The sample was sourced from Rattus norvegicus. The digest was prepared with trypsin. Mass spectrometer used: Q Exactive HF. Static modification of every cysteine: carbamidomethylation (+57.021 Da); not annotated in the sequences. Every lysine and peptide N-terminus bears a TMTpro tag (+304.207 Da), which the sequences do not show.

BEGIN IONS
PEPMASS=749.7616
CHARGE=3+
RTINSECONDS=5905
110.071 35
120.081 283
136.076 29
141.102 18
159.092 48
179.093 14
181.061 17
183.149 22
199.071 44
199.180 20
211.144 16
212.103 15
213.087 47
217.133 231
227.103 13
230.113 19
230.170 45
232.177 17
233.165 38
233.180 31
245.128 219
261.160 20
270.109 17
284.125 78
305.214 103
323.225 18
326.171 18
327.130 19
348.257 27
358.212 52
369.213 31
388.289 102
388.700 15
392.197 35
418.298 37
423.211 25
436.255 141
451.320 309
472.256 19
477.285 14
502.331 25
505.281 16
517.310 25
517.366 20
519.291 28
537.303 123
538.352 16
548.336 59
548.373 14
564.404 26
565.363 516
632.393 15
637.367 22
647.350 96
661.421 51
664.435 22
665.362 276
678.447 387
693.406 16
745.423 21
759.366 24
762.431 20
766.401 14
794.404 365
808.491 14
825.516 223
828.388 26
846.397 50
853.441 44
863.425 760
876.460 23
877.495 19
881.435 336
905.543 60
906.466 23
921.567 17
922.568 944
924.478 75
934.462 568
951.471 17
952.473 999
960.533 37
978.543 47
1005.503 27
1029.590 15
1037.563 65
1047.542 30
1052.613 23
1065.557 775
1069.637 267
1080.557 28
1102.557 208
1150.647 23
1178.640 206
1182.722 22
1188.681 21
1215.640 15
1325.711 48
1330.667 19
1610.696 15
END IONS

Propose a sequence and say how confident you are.
MTQESALIFPFLNK (confident)

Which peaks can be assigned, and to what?
952.473: b6
922.568: y5
1065.557: b7
863.425: b5-H2O
934.462: b6-H2O
565.363: y2
678.447: y3
794.404: b4
881.435: b5
451.320: y1
120.081: immonium F
665.362: b3
1069.637: y6
217.133: FP-CO internal
825.516: y4
245.128: FP internal
1178.640: b8
436.255: b1
537.303: b2
305.214: intact tag
647.350: b3-H2O
924.478: a6
1037.563: a7
905.543: y5-NH3
548.336: y2-NH3
358.212: IFP internal
661.421: y3-NH3
1325.711: b9
853.441: a5
233.165: IF-CO internal
392.197: FPF internal
1047.542: b7-H2O
519.291: b2-H2O
1052.613: y6-NH3
1150.647: a8
637.367: a3
1182.722: y7
261.160: IF internal
472.256: PFLN internal
230.113: TQ internal
505.281: IFPF internal
212.103: TQ-H2O internal
808.491: y4-NH3

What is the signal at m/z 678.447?
m/z 678.447 is identified as y3, representing the last 3 residues (LNK), charge 1+.